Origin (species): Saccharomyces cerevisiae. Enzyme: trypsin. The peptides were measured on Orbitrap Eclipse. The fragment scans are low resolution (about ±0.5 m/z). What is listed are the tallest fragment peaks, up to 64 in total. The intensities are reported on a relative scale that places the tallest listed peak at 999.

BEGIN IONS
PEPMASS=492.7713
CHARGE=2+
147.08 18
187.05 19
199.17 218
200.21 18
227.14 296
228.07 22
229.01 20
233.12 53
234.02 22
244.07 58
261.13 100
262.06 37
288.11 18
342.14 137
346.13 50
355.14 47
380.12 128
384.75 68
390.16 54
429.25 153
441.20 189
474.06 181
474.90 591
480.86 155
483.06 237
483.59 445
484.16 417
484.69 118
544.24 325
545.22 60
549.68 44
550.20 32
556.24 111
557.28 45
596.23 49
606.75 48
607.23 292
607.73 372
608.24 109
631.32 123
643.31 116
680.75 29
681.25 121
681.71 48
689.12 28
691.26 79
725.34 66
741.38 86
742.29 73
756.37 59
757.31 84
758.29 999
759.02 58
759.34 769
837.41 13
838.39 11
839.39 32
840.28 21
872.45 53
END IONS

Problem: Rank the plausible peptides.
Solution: LIDVDGKPQ - firm

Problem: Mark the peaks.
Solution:
mz,ion
147.08,y1
199.17,a2
227.14,b2
244.07,y2
342.14,b3
355.14,y3-NH3
380.12,y7 2+
429.25,y4
441.20,b4
483.59,precursor-H2O 2+
544.24,y5
545.22,y5 isotope
556.24,b5
557.28,b5 isotope
643.31,y6
741.38,b7
758.29,y7
838.39,b8

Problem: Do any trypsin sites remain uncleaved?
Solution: Zero.

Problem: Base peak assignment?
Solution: m/z 758.29 = y7; the last 7 residues (DVDGKPQ), charge 1+.

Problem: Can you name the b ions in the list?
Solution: b2, b3, b4, b5, b7 and b8.